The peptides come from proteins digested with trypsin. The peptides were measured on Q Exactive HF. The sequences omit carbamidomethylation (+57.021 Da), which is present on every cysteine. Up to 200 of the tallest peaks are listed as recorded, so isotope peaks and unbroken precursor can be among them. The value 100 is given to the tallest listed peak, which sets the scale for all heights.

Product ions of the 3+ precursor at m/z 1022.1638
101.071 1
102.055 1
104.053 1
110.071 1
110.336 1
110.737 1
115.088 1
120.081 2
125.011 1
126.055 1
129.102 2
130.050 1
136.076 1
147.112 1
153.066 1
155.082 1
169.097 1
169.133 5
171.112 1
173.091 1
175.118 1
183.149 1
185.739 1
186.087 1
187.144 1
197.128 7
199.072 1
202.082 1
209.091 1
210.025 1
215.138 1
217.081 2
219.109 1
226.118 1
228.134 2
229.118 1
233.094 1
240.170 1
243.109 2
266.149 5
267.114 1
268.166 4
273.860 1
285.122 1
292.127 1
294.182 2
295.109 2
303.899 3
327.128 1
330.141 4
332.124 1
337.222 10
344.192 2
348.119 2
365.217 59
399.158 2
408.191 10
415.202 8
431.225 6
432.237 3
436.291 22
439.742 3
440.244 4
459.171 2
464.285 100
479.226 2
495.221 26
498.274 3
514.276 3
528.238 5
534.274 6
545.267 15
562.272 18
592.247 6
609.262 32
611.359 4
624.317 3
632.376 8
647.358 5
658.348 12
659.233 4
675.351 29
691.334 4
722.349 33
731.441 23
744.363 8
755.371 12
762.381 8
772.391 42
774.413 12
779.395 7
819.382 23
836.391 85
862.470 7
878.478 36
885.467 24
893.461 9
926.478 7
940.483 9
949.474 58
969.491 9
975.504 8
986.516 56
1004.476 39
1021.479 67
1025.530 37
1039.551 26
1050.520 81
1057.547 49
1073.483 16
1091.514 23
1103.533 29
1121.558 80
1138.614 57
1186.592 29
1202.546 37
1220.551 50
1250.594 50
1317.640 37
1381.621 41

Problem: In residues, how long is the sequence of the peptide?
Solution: It has 29 residues.

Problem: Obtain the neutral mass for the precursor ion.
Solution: Result 3063.470 Da; calc: (m/z − 1.00728) × 3.

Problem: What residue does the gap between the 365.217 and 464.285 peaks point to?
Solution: The gap is 99.068, which matches valine (V), residue mass 99.068.

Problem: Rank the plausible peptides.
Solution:
#1 VPPAVPGIM[Oxidation]FLSGGQSEMEATLNLNSM[Oxidation]NK	near certain, 99%

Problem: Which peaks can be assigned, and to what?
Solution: immonium Q 101.071 | immonium E 102.055 | immonium M 104.053 | immonium F 120.081 | y1-H2O 129.102 | y1 147.112 | internal PG 155.082 | internal PA 169.097 | a2 169.133 | internal AV 171.112 | internal AT 173.091 | internal GQ 186.087 | internal TL-CO 187.144 | b2 197.128 | internal SE-H2O 199.072 | internal NS 202.082 | internal TL 215.138 | internal SE 217.081 | internal LN 228.134 | internal GGQ 243.109 | internal PPA 266.149 | internal M[Oxidation]F-CO 267.114 | internal PAV 268.166 | b3 294.182 | internal M[Oxidation]F 295.109 | internal SGGQ 330.141 | internal MEA 332.124 | a4 337.222 | y3-CH4SO 344.192 | internal SEM 348.119 | b4 365.217 | y3 408.191 | internal PGIM[Oxidation] 415.202 | y4-CH4SO 431.225 | a5 436.291 | b5 464.285 | y4 495.221 | y5-CH4SO 545.267 | y5 609.262 | y6-CH4SO 658.348 | internal PGIM[Oxidation]FL 675.351 | y6 722.349 | b8 731.441 | y7-CH4SO 772.391 | y7 836.391 | b9 878.478 | y8 949.474 | y9 1050.520 | y10 1121.558 | y11 1250.594 | y12-CH4SO 1317.640